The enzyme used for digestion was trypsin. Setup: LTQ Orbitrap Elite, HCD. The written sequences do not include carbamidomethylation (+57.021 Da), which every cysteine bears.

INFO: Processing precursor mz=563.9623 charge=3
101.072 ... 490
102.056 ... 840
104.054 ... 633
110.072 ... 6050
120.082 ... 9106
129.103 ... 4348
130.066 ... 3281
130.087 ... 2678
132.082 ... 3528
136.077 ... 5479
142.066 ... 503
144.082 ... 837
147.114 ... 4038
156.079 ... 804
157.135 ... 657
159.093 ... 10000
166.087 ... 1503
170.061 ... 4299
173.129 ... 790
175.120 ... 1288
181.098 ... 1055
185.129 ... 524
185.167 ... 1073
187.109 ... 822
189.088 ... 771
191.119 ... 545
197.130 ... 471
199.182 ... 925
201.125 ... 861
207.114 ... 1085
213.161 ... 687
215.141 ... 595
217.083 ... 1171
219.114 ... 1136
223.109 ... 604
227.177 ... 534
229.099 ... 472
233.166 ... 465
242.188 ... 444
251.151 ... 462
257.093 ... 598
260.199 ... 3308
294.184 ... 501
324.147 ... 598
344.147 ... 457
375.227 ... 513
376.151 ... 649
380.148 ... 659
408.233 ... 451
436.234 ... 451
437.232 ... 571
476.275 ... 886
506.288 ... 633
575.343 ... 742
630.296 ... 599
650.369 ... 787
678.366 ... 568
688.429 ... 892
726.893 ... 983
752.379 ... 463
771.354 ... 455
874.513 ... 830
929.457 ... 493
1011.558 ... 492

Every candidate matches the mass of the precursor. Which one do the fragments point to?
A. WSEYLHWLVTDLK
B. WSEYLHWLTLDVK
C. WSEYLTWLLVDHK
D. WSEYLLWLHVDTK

A.

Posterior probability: 0.99
Assignments:
y1 147.114
y2 260.199
y3 375.227
y4 476.275
y5 575.343
y6 688.429
y7 874.513
y8^2 506.288
y1-H2O 129.103
y1-NH3 130.087
y2-H2O 242.188
int(SEY) 380.148
int(LHW) 437.232
immonium E 102.056
immonium H 110.072
immonium Y 136.077
immonium W 159.093